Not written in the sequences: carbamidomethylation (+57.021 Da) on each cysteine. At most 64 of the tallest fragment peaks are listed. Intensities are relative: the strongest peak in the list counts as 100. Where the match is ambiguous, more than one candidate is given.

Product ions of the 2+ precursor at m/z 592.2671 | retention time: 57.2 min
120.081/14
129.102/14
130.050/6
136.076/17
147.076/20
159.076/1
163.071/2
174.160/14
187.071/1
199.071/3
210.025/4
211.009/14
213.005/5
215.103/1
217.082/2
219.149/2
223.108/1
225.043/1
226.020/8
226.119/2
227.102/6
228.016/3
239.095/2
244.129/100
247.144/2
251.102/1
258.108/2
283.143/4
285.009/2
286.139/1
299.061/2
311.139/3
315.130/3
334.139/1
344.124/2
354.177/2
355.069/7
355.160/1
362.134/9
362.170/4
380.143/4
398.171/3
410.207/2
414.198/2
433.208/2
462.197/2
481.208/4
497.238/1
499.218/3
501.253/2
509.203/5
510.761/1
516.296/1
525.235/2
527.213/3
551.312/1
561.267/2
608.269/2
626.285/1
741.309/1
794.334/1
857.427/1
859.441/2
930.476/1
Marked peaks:
m/z 244.129: y2
m/z 147.076: y1
m/z 136.076: imm. Y
m/z 120.081: imm. F
m/z 362.134: b3-H2O
m/z 227.102: y2-NH3
m/z 130.050: y1-NH3
m/z 509.203: b4-H2O
m/z 362.170: internal FVD
m/z 380.143: b3
m/z 283.143: internal YF-CO
m/z 499.218: a4
m/z 527.213: b4
m/z 315.130: internal DAQ
m/z 311.139: internal YF
m/z 398.171: internal SYF
m/z 199.071: b2-H2O
m/z 217.082: b2
m/z 219.149: internal FV-CO
m/z 354.177: y3-H2O
m/z 247.144: internal FV
m/z 433.208: internal FVDA
m/z 414.198: internal VDAQ
m/z 525.235: internal YFVD
m/z 410.207: internal YFV
m/z 608.269: b5-H2O
m/z 226.119: y2-H2O
m/z 187.071: internal DA
m/z 355.160: y3-NH3
m/z 286.139: internal VDA
m/z 741.309: b6
m/z 223.108: internal SY-CO
m/z 159.076: internal DA-CO
m/z 497.238: internal SYFV
m/z 251.102: internal SY
m/z 626.285: b5
m/z 215.103: internal VD
m/z 794.334: b7-H2O
Matches:
#1 ESYFVDAQPQ: 0.99
Precursor mass error: +0.3 ppm
Matched intensity: 70%
Bonds covered: 7 of 9
Peptide ends: one end was not made by the enzyme

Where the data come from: Proteolysis was carried out with trypsin. The mass spectrometer was Q Exactive HF.